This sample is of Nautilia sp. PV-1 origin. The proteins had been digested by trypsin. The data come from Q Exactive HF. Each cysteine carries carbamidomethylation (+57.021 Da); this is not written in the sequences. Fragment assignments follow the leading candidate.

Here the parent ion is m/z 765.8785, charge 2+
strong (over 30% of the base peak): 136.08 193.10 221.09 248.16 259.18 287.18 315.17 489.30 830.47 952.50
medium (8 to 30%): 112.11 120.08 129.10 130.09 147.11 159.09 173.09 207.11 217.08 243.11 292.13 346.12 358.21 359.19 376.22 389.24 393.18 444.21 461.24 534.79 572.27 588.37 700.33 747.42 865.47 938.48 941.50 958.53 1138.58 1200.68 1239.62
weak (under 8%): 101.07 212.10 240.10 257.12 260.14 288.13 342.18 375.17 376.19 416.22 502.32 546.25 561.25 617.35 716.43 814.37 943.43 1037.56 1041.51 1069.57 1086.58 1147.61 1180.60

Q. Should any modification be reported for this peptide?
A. No, none to report.

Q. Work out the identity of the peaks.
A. 147.11 is y1 +K, 389.24 is y3 +LE, 502.32 is y4 +L, 617.35 is y5 +D, 865.47 is y7 +TF, 952.50 is y8 +S, 1138.58 is y9 +W, 1239.62 is y10 +T, 221.09 is b2 +GY, 292.13 is b3 +A, 393.18 is b4 +T, 129.10 is y1-H2O, 130.09 is y1-NH3, 375.17 is b4-H2O, 561.25 is b5-H2O, 193.10 is a2, 120.08 is imm(F), 136.08 is imm(Y), 159.09 is imm(W)

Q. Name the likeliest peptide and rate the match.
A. GYATWSTFDLLEK
Confidence: 99%

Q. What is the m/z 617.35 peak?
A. The peak at m/z 617.35 belongs to y5, i.e. the last 5 residues (DLLEK), charge 1+.

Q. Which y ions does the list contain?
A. y1, y3, y4, y5, y7, y8, y9 and y10.

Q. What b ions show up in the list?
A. b2, b3 and b4.